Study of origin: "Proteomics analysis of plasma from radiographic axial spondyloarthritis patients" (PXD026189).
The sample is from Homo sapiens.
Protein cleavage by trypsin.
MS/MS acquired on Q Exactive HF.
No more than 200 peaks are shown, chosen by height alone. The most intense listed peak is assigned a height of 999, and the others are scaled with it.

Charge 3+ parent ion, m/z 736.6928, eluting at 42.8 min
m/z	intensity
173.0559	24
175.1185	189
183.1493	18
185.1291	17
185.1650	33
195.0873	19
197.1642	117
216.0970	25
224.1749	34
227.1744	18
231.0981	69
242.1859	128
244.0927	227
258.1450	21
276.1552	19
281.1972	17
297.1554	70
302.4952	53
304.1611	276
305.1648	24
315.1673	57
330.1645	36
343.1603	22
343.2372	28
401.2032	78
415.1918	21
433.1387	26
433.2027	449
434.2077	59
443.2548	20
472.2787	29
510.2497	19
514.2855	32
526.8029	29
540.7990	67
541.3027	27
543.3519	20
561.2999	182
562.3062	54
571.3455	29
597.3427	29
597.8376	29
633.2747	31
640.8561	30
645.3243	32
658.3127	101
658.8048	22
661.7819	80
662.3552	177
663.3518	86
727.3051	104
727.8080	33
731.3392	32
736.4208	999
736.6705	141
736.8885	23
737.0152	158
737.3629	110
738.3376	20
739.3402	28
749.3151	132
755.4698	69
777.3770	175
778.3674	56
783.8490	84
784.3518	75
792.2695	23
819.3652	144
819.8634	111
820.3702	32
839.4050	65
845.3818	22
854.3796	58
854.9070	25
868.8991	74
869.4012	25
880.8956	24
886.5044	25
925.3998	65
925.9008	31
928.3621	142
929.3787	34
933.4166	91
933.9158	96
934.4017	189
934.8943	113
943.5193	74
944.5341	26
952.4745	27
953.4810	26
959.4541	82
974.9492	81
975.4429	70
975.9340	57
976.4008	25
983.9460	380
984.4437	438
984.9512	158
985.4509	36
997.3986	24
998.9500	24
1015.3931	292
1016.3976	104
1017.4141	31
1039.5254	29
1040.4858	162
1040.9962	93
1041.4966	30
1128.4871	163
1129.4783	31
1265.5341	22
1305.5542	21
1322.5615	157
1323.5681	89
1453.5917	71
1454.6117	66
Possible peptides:
#1 KITEVALMGHLSC[Trioxidation]DTKEER | 0.90
Modifications: trioxidation on C13
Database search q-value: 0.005
Taxon: Homo sapiens
Stretches of unproven order: none
Annotation:
  433.20 y_3+
  984.44 y_17++ M+1
  983.95 y_17++
  1015.39 y_8+
  304.16 y_2+
  175.12 y_1+
  561.30 y_4+
  662.36 y_5+
  777.38 y_6+
  1128.49 y_9+
  1040.49 y_18++
  984.95 y_17++ M+2
  1322.56 y_11+
  819.37 y_14++
  928.36 y_7+
  242.19 b_2+
  819.86 y_14++ M+1
  727.31 y_12++
  1016.40 y_8+ M+1
  933.92 y_16++ M+1
  1041.00 y_18++ M+1
  933.42 y_16++
  1323.57 y_11+ M+1
  783.85 y_13++
  974.95 y_17-H2O++
  661.78 y_11++
  401.20 int TEVA
  784.35 y_13++ M+1
  943.52 b_9+
  868.90 y_15++
  1453.59 y_12+
  975.44 y_17-H2O++ M+1
  231.10 int TE
  755.47 b_7+
  540.80 b_10++
  434.21 y_3+ M+1
  562.31 y_4+ M+1
  985.45 y_17++ M+3
  330.16 int TEV
  224.17 b_2-H2O+
  727.81 y_12++ M+1
  820.37 y_14++ M+2
  645.32 y_5-NH3+
  633.27 y_10++
  640.86 b_12++
  1041.50 y_18++ M+2
  472.28 b_4+
  597.34 b_11++
  571.35 b_5+
  343.24 b_3+
  541.30 b_10++ M+1
  886.50 b_8+
  869.40 y_15++ M+1
  305.16 y_2+ M+1
  997.40 y_8-H2O+
  1265.53 y_10+
  1305.55 y_11-NH3+
  258.15 int KE
  415.19 y_3-H2O+
  543.35 a_5+
  195.09 int GH
  185.13 int AL